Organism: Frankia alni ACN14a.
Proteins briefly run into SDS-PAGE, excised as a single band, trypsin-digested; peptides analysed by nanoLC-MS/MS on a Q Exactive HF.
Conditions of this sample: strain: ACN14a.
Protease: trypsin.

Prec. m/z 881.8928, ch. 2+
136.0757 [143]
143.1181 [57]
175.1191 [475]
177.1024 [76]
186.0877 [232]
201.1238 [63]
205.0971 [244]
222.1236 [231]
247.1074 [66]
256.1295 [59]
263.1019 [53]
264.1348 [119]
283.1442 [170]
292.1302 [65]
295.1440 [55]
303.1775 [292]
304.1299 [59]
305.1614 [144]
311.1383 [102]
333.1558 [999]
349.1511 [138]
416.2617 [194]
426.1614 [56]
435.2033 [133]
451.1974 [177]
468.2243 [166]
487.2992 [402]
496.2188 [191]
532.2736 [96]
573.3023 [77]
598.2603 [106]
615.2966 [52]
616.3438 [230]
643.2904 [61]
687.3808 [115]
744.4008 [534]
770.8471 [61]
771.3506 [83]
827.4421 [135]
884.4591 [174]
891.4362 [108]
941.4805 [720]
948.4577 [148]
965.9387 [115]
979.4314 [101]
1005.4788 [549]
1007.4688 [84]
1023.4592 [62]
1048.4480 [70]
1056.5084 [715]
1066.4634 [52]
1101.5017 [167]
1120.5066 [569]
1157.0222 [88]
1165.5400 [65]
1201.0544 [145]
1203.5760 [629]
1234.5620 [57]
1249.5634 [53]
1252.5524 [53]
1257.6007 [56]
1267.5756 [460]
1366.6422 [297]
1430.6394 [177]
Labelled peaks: 175.1191 = y1 | 303.1775 = y2 | 416.2617 = y3 | 487.2992 = y4 | 616.3438 = y5 | 687.3808 = y6 | 744.4008 = y7 | 891.4362 = y8 | 948.4577 = y9 | 1005.4788 = y10 | 1120.5066 = y11 | 1267.5756 = y12 | 1430.6394 = y13 | 205.0971 = b2 | 333.1558 = b3 | 496.2188 = b4 | 643.2904 = b5 | 827.4421 = y8-CH4SO | 884.4591 = y9-CH4SO | 941.4805 = y10-CH4SO | 1056.5084 = y11-CH4SO | 1203.5760 = y12-CH4SO | 1249.5634 = y12-H2O | 1366.6422 = y13-CH4SO | 770.8471 = y14-H2O^2 | 177.1024 = a2 | 305.1614 = a3 | 468.2243 = a4 | 615.2966 = a5 | 186.0877 = internal GQ | 263.1019 = internal FD | 264.1348 = internal QY-CO | 283.1442 = internal YF-CO | 292.1302 = internal QY | 311.1383 = internal YF | 349.1511 = internal GQY | 136.0757 = immonium Y | 771.3506 = y14-H2O^2 13C
Leading candidate: FGQYFDGGM[+15.9949]GAEALQR (0.99)
Calculated monoisotopic mass: 1761.7781 Da
Precursor mass error: -4.0 ppm
Matched intensity: 81%
Protein: DNA-directed RNA polymerase subunit beta' (rpoC, Q0RRS9)
Position in protein: 248-263